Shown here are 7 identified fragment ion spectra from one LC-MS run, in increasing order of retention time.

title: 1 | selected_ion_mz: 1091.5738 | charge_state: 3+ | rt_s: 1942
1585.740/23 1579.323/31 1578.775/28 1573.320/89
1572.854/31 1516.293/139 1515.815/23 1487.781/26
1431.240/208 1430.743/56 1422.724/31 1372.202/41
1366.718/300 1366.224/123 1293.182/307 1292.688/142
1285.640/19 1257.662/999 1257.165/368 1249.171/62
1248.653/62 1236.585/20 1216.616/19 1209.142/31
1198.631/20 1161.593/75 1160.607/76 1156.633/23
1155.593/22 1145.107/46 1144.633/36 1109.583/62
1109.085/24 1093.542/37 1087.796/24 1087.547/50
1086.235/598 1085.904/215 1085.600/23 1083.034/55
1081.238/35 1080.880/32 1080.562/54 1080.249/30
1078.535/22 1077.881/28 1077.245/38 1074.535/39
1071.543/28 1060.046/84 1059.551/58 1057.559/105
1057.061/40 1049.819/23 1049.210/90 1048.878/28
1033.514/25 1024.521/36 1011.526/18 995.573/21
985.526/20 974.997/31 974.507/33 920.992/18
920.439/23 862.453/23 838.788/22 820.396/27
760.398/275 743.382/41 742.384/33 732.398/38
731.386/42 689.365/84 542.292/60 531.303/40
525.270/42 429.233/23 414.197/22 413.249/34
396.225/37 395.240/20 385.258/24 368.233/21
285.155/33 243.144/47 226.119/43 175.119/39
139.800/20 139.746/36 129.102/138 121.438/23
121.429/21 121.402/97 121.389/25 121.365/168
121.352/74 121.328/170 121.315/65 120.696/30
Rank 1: KNGLEFAPQAVAVTGTGSRLDKTAEAEGWLR (prob. 0.90)
Theoretical neutral mass: 3271.6949 Da
Interpreted peaks:
175.119 → y1
226.119 → b2-NH3
243.144 → b2
285.155 → internal NGL
385.258 → a4
395.240 → b4-H2O
396.225 → b4-NH3
413.249 → b4
414.197 → internal NGLE
429.233 → b8 2+
525.270 → b5-NH3
531.303 → y4
542.292 → b5
689.365 → b6
731.386 → y6
742.384 → b7-H2O
743.382 → b7-NH3
760.398 → b7
974.507 → y18 2+
985.526 → b9
1048.878 → y30 3+
1049.210 → y30 3+ M+1
1057.061 → b21 2+
1059.551 → y20 2+
1060.046 → y20 2+ M+1
1085.904 → prec-NH3 3+
1086.235 → prec-NH3 3+ M+1
1109.085 → y21 2+
1109.583 → y21 2+ M+1
1155.593 → b11
1160.607 → y10
1198.631 → b24-NH3 2+
1248.653 → y24-NH3 2+
1257.165 → y24 2+
1257.662 → y24 2+ M+1
1292.688 → y25 2+
1293.182 → y25 2+ M+1
1366.224 → y26 2+
1366.718 → y26 2+ M+1
1430.743 → y27 2+
1515.815 → y29 2+

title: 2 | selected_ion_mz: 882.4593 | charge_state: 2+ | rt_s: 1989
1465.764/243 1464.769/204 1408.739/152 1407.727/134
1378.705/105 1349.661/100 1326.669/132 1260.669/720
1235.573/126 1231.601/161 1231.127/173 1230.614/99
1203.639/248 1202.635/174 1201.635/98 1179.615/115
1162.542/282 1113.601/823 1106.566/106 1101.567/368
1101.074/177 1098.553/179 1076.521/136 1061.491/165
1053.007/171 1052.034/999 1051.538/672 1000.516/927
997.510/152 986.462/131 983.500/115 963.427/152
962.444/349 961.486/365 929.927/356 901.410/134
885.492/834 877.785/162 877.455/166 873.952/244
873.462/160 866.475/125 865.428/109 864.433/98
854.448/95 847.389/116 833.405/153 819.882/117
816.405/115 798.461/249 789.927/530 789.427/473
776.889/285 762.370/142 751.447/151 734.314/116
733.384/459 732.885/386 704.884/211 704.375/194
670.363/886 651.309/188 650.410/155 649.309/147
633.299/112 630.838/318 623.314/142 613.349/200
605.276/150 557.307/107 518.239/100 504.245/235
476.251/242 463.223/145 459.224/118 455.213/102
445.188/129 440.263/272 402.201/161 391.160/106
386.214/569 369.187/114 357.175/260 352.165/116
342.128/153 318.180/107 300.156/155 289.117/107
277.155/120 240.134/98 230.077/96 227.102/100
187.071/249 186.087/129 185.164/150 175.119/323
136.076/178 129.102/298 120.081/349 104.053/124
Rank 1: GELGFFLDSKGGGLPNR (prob. 0.99)
Theoretical neutral mass: 1762.9002 Da
Interpreted peaks:
120.081 → Imm-F
175.119 → y1
187.071 → b2
300.156 → b3
318.180 → internal LGF
352.165 → internal GFF
357.175 → b4
369.187 → y3-NH3
386.214 → y3
476.251 → a5
504.245 → b5
557.307 → y11 2+
613.349 → y6
630.838 → y12 2+
633.299 → b6-H2O
651.309 → b6
670.363 → y7
704.375 → y13 2+
732.885 → y14 2+
733.384 → y14 2+ M+1
789.427 → y15 2+
789.927 → y15 2+ M+1
798.461 → y8
873.462 → prec-H2O 2+
873.952 → prec-NH3 2+
885.492 → y9
983.500 → y10-NH3
1000.516 → y10
1113.601 → y11
1260.669 → y12
1378.705 → b14
1407.727 → y13
1408.739 → y13 M+1
1464.769 → y14
1465.764 → y14 M+1

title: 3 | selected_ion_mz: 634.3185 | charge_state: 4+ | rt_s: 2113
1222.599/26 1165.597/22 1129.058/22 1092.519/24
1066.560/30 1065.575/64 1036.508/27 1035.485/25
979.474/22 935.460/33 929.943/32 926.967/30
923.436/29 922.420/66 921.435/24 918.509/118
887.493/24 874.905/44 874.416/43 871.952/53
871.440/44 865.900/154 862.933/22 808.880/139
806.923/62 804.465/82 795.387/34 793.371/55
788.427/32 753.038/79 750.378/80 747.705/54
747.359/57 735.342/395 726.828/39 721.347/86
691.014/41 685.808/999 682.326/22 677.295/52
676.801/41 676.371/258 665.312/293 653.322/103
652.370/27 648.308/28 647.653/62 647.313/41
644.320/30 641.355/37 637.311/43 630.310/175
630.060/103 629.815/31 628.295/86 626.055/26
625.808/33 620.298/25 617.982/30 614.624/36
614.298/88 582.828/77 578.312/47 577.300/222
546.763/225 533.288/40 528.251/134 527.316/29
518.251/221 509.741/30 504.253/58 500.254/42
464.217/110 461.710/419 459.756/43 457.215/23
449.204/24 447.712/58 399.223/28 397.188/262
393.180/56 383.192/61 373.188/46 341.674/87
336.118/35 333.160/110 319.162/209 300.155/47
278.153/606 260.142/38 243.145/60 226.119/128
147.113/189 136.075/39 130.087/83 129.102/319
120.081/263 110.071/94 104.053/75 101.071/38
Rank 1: GRENAHQELGYDVFNKVIADMK (prob. 0.99)
Theoretical neutral mass: 2533.2384 Da
Interpreted peaks:
101.071 → Imm-Q
104.053 → Imm-M
110.071 → Imm-H
120.081 → Imm-F
129.102 → y1-H2O
130.087 → y1-NH3
136.075 → Imm-Y
147.113 → y1
243.145 → internal NK
260.142 → y2-H2O
278.153 → y2
300.155 → internal ELG
333.160 → b6 2+
336.118 → internal GYD
393.180 → y3
397.188 → b7 2+
399.223 → internal VIAD
449.204 → internal LGYD
457.215 → b4
459.756 → y8 2+
461.710 → b8 2+
464.217 → y4
500.254 → a5
509.741 → b9-NH3 2+
518.251 → b9 2+
528.251 → b5
533.288 → y9 2+
546.763 → b10 2+
577.300 → y5
582.828 → y10 2+
620.298 → b16 3+
628.295 → b11 2+
629.815 → prec-H2O 4+
630.060 → prec-NH3 4+
630.310 → prec-NH3 4+ M+1
653.322 → b17 3+
665.312 → b6
676.371 → y6
676.801 → b12-H2O 2+
677.295 → b12-NH3 2+
685.808 → b12 2+
691.014 → b18 3+
726.828 → b13-NH3 2+
735.342 → b13 2+
750.378 → y13 2+
753.038 → b20 3+
793.371 → b7
804.465 → y7
806.923 → y14 2+
808.880 → b14 2+
862.933 → y15-NH3 2+
865.900 → b15 2+
871.440 → y15 2+
918.509 → y8
921.435 → b16-NH3 2+
922.420 → b8
926.967 → y16-NH3 2+
929.943 → b16 2+
979.474 → b17 2+
1065.575 → y9
1092.519 → b10
1129.058 → b20 2+

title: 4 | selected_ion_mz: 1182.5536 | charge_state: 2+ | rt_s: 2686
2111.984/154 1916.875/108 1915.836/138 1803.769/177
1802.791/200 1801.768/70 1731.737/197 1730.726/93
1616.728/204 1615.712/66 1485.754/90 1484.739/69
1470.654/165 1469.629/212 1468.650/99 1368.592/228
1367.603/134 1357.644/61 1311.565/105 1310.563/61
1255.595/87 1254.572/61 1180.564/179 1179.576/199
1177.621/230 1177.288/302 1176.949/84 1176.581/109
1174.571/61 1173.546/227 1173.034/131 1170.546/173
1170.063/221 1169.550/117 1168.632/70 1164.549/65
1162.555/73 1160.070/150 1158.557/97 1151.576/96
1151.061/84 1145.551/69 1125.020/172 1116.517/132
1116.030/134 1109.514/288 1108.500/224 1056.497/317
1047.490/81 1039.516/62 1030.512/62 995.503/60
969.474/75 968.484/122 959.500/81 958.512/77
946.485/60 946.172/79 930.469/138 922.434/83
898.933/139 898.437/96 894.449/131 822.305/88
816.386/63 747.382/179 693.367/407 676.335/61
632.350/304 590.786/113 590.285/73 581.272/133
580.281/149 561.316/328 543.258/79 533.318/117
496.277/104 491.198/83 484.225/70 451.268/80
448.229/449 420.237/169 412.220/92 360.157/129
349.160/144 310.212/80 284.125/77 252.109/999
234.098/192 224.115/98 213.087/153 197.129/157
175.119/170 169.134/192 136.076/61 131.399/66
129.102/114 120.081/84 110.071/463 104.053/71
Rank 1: GGHPVLADFTGSDWCPGCIYLR (prob. 0.99)
Theoretical neutral mass: 2363.0827 Da
Interpreted peaks:
110.071 → Imm-H
120.081 → Imm-F
136.076 → Imm-Y
175.119 → y1
224.115 → a3
234.098 → b3-H2O
252.109 → b3
310.212 → internal PVL
349.160 → b4
420.237 → a5
448.229 → b5
451.268 → y3
496.277 → internal PVLAD
533.318 → a6
561.316 → b6
632.350 → b7
747.382 → b8
894.449 → b9
995.503 → b10
1116.517 → y20-H2O 2+
1173.546 → prec-H2O 2+
1254.572 → b13
1470.654 → y13
1803.769 → y16
1916.875 → y17

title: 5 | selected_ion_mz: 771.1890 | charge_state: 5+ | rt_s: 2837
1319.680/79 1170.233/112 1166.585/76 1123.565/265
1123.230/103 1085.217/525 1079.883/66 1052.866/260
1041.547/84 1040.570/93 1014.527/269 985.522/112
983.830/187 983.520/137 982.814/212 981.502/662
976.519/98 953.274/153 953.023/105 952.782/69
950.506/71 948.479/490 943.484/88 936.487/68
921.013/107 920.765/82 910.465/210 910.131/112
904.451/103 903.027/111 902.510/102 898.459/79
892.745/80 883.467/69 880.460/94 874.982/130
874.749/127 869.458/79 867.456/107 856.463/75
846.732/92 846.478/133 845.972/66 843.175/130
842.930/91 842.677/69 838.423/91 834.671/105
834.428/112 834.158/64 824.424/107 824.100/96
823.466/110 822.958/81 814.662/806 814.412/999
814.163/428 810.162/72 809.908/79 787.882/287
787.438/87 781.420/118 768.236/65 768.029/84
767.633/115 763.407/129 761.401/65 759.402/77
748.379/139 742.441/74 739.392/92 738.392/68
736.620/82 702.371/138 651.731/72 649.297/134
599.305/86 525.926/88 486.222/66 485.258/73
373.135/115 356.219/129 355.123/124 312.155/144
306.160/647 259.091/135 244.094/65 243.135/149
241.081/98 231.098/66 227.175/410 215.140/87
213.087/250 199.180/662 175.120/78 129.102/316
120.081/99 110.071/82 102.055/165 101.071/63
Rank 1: ILEENPDVVDEEELRSLLQPTRLYHDVVEDMR (prob. 0.90)
Theoretical neutral mass: 3850.9047 Da
Interpreted peaks:
101.071 → Imm-Q
102.055 → Imm-E
110.071 → Imm-H
175.120 → y1
199.180 → a2
227.175 → b2
306.160 → y2
312.155 → internal PDV
355.123 → internal EEN-H2O
356.219 → b3
373.135 → internal EEN
485.258 → b4
486.222 → internal LEEN
599.305 → b5
649.297 → y5
748.379 → y6
824.100 → y20 3+
910.131 → y22 3+
910.465 → b8
936.487 → y15 2+
948.479 → y23 3+
981.502 → y24 3+
1014.527 → y25 3+
1052.866 → y26 3+
1085.217 → y27 3+
1123.230 → y28 3+
1123.565 → y28 3+ M+1

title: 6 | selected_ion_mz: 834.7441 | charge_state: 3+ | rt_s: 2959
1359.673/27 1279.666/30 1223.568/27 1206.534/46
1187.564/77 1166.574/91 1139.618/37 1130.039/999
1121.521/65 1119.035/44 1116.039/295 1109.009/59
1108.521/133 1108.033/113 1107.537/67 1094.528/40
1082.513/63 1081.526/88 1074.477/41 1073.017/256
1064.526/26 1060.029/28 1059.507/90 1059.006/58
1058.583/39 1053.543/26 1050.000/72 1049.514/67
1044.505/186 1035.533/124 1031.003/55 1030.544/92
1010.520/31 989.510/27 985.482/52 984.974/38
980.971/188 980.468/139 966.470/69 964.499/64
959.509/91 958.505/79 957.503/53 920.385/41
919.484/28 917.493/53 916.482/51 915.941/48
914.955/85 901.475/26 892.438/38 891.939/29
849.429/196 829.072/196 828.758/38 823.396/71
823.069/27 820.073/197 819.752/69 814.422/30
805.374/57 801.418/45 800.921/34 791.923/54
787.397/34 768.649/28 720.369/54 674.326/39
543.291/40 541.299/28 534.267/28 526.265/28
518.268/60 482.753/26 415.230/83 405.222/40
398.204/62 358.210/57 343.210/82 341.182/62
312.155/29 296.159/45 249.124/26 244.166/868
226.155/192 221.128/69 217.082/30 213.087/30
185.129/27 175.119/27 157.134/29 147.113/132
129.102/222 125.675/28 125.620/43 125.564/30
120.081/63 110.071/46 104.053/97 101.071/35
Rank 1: TFRESVLMAMIFRDMMQGNPK (prob. 0.99)
Theoretical neutral mass: 2501.2051 Da
Interpreted peaks:
101.071 → Imm-Q
104.053 → Imm-M
120.081 → Imm-F
129.102 → y1-H2O
147.113 → y1
217.082 → internal ES
221.128 → a2
226.155 → y2-H2O
244.166 → y2
249.124 → b2
341.182 → y3-NH3
358.210 → y3
398.204 → y4-NH3
405.222 → b3
415.230 → y4
482.753 → b8 2+
518.268 → b9 2+
526.265 → y5-NH3
534.267 → b4
543.291 → y5
674.326 → y6
720.369 → b6
791.923 → b13 2+
805.374 → y7
829.072 → prec-NH3 3+
849.429 → b14 2+
891.939 → y15 2+
892.438 → y15 2+ M+1
914.955 → b15 2+
920.385 → y8
964.499 → b8
980.468 → b16 2+
980.971 → b16 2+ M+1
984.974 → y17 2+
985.482 → y17 2+ M+1
1035.533 → b9
1044.505 → b17 2+
1049.514 → y18 2+
1073.017 → b18 2+
1119.035 → y19-NH3 2+
1121.521 → b19-NH3 2+
1130.039 → b19 2+
1166.574 → b10
1206.534 → y10-NH3
1223.568 → y10
1279.666 → b11

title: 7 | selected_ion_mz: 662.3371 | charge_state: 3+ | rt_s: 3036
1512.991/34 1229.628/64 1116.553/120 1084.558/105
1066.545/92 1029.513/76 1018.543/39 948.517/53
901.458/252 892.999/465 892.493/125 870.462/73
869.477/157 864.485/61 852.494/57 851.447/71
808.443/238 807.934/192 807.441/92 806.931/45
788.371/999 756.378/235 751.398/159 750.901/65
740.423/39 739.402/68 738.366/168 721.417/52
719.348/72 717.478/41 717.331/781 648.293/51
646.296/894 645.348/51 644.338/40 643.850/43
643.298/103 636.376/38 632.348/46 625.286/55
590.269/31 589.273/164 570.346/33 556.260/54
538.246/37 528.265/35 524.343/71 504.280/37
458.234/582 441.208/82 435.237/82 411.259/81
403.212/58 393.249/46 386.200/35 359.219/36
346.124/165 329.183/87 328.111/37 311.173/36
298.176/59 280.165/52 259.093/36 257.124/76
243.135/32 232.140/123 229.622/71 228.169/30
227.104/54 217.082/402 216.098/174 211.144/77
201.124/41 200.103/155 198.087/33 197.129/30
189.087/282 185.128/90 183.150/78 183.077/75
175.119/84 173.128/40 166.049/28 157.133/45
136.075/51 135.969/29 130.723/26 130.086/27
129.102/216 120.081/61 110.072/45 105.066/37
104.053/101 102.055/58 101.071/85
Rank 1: SEEPLSIISQIAAGMPEGR (prob. 0.99)
Theoretical neutral mass: 1983.9935 Da
Interpreted peaks:
101.071 → Imm-Q
102.055 → Imm-E
104.053 → Imm-M
157.133 → internal IA-CO
173.128 → internal LS-CO
175.119 → y1
183.150 → internal PL-CO
185.128 → internal IA
189.087 → a2
198.087 → internal SQ-H2O
200.103 → internal AAG
201.124 → internal LS
211.144 → internal PL
216.098 → internal SQ
217.082 → b2
227.104 → internal EP
229.622 → y4 2+
232.140 → y2
259.093 → internal EE
280.165 → internal PLS-H2O
298.176 → internal PLS
311.173 → internal ISQ-H2O
328.111 → b3-H2O
329.183 → internal ISQ
346.124 → b3
411.259 → internal PLSI
441.208 → y4-NH3
458.234 → y4
524.343 → internal PLSII
528.265 → a5
538.246 → b5-H2O
556.260 → b5
589.273 → y5
625.286 → b6-H2O
643.298 → b6
646.296 → y6
717.331 → y7
738.366 → b7-H2O
756.378 → b7
788.371 → y8
851.447 → b8-H2O
901.458 → y9
1029.513 → y10
1066.545 → b10-H2O
1084.558 → b10
1116.553 → y11
1229.628 → y12

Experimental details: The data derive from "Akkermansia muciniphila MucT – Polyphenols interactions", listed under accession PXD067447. Sample species: Akkermansia muciniphila ATCC BAA-835. Conditions of this sample: strain: MucT (ATCC BAA-835); material: cells; medium: basal medium; treatment: vehicle control; time: 12 h. Digestion: trypsin. MS instrument: Orbitrap Exploris 480 | fragmentation: HCD.